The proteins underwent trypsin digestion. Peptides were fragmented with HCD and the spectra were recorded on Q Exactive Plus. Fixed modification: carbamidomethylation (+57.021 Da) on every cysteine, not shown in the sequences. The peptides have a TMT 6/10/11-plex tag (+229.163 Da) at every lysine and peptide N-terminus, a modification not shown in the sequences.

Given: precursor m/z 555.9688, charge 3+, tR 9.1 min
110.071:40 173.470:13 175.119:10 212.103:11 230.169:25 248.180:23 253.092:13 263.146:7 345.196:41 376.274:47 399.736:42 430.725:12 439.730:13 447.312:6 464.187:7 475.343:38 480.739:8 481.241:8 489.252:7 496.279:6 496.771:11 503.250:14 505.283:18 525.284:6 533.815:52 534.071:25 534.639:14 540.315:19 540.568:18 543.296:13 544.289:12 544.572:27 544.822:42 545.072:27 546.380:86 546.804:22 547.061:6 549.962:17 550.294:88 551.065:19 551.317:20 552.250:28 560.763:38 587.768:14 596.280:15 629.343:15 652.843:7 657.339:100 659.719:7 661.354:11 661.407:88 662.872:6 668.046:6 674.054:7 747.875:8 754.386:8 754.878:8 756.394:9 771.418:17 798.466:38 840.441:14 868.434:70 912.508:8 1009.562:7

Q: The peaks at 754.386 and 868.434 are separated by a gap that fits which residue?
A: They sit 114.048 apart, and that matches asparagine (N) (residue mass 114.043).

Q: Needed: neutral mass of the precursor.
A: First m/z − 1.00728, then × 3: 1664.885 Da.

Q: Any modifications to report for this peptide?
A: No modifications to list.

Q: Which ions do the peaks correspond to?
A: y_1 = 376.274, y_2 = 475.343, y_3 = 546.380, y_4 = 661.407, y_5 = 798.466, y_5++ = 399.736, y_6 = 912.508, y_7 = 1009.562, y_7++ = 505.283, y_10++ = 661.354, b_1 = 345.196, b_3 = 543.296, b_4 = 657.339, b_5 = 754.386, b_6 = 868.434, b_7++ = 503.250, b_8++ = 560.763, b_9++ = 596.280, y_7-H2O++ = 496.279, y_7-NH3++ = 496.771, y_10-NH3++ = 652.843, b_3-H2O = 525.284, b_8-NH3++ = 552.250, b_9-NH3++ = 587.768, a_4 = 629.343, a_6 = 840.441, parent-H2O+++ = 549.962, parent-NH3+++ = 550.294, internal NP = 212.103, internal HD = 253.092, internal PNHD = 464.187, imm(H) = 110.071, tag ion = 230.169

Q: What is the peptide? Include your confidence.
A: DPTNPNHDAVK
Reliability: almost certain, 99%

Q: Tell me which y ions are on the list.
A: y1, y2, y3, y4, y5, y6, y7 and y10.

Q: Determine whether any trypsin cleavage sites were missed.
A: No site was missed.

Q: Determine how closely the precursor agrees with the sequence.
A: theoretical_mz=555.9702; error=-2.5 ppm.

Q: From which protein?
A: RNA polymerase II subunit A C-terminal domain phosphatase (CTHT_0049250, G0SB84, Chaetomium thermophilum), residues 188 to 198.